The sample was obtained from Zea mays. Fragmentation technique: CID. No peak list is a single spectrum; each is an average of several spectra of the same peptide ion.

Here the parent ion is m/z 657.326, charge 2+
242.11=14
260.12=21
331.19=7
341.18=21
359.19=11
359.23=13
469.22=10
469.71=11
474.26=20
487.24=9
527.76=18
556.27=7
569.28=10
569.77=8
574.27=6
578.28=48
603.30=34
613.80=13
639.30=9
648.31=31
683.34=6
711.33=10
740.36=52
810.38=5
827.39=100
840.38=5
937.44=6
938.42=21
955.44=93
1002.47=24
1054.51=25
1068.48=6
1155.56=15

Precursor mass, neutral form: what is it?
A neutral mass of 1312.637 Da follows from (m/z − 1.00728) × 2.

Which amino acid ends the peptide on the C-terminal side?
That is arginine (R).

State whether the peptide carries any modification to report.
No, there is none to report.

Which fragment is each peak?
827.39 y7 | 955.44 y8 | 740.36 y6 | 578.28 y10^2 | 603.30 y5 | 648.31 parent-18^2 | 1054.51 y9 | 938.42 y8-17 | 341.18 b4-18 | 260.12 b3 | 474.26 y4 | 527.76 y9^2 | 1155.56 y10 | 242.11 b3-18 | 359.23 y3 | 613.80 y11^2 | 359.19 b4 | 469.71 y8-17^2 | 569.28 y10-18^2 | 711.33 b7 | 487.24 b5 | 569.77 y10-17^2 | 331.19 a4 | 556.27 b6-18 | 574.27 b6 | 1068.48 b10 | 937.44 y8-18 | 683.34 a7 | 840.38 b8

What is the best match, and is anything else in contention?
{"SATVQSHEDLAR": "99%"}